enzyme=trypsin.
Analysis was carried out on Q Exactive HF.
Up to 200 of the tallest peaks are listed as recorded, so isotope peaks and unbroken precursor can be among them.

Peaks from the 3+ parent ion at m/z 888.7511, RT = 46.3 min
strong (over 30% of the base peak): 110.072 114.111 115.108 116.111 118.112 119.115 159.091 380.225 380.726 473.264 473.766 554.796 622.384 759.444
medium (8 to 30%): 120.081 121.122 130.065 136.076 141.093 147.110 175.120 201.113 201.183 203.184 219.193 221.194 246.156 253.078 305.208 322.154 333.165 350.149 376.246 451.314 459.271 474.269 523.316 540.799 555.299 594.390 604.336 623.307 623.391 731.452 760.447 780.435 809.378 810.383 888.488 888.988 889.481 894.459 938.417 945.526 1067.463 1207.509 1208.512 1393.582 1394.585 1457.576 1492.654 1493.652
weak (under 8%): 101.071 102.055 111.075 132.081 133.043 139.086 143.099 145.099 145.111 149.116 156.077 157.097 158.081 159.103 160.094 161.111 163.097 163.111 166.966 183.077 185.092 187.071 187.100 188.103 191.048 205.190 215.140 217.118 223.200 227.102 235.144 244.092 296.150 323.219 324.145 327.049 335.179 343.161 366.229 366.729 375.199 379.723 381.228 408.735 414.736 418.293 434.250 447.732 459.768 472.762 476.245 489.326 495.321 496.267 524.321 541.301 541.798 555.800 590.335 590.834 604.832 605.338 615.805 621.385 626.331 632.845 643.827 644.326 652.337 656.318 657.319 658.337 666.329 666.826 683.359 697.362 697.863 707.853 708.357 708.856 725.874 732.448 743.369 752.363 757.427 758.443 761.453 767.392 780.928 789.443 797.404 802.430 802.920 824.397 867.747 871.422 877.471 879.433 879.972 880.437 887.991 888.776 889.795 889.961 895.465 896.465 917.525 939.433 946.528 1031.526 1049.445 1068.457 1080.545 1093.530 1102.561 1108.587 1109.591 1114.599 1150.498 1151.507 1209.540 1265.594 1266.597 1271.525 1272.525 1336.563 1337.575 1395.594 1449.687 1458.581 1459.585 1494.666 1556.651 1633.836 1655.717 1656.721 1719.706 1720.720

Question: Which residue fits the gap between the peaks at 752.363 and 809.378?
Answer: Difference 57.015, in line with glycine (G) (residue mass 57.021).

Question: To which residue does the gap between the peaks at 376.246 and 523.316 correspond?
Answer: The match is phenylalanine (F): gap 147.070, residue mass 147.068.

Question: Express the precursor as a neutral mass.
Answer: 2663.231 Da, found by subtracting 1.00728 from the m/z and multiplying the difference by 3.

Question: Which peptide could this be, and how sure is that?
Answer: [iTRAQ8plex]-AFVHWYVGEGM[Oxidation]EEGEFTEAR (firm)

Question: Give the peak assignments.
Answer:
175.120  y1
246.156  y2
375.199  y3
188.103  y3++
476.245  y4
623.307  y5
752.363  y6
809.378  y7
938.417  y8
1067.463  y9
1271.525  y11
1457.576  y13
1556.651  y14
1719.706  y15
376.246  b1
523.316  b2
622.384  b3
759.444  b4
380.225  b4++
945.526  b5
473.264  b5++
1108.587  b6
554.796  b6++
604.336  b7++
632.845  b8++
697.362  b9++
725.874  b10++
1049.445  y9-H2O
1150.498  y10-CH4SO
1336.563  y12-CH4SO
1393.582  y13-CH4SO
1492.654  y14-CH4SO
1655.717  y15-CH4SO
495.321  a2
594.390  a3
731.452  a4
917.525  a5
157.097  internal-VG
187.071  internal-GE
244.092  internal-GEG
296.150  internal-HW-CO
322.154  internal-WY-CO
324.145  internal-HW
343.161  internal-VGEG
350.149  internal-WY
102.055  Imm-E
110.072  Imm-H
136.076  Imm-Y
159.091  Imm-W
114.111  tag reporter
115.108  tag reporter
116.111  tag reporter
118.112  tag reporter
119.115  tag reporter
121.122  tag reporter
111.075  Imm-H isotope
160.094  Imm-W isotope
380.726  b4++ isotope
381.228  b4++ 2nd isotope
473.766  b5++ isotope
474.269  b5++ 2nd isotope
524.321  b2 isotope
555.299  b6++ isotope
555.800  b6++ 2nd isotope
604.832  b7++ isotope
605.338  b7++ 2nd isotope
623.391  b3 isotope
697.863  b9++ isotope
760.447  b4 isotope
761.453  b4 2nd isotope
810.383  y7 isotope
946.528  b5 isotope
1068.457  y9 isotope
1109.591  b6 isotope
1151.507  y10-CH4SO isotope
1272.525  y11 isotope
1337.575  y12-CH4SO isotope
1394.585  y13-CH4SO isotope
1395.594  y13-CH4SO 2nd isotope
1458.581  y13 isotope
1459.585  y13 2nd isotope
1493.652  y14-CH4SO isotope
1494.666  y14-CH4SO 2nd isotope
1656.721  y15-CH4SO isotope
1720.720  y15 isotope

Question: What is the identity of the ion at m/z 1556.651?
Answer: m/z 1556.651, ion y14, the last 14 residues (VGEGMEEGEFTEAR), charge 1+.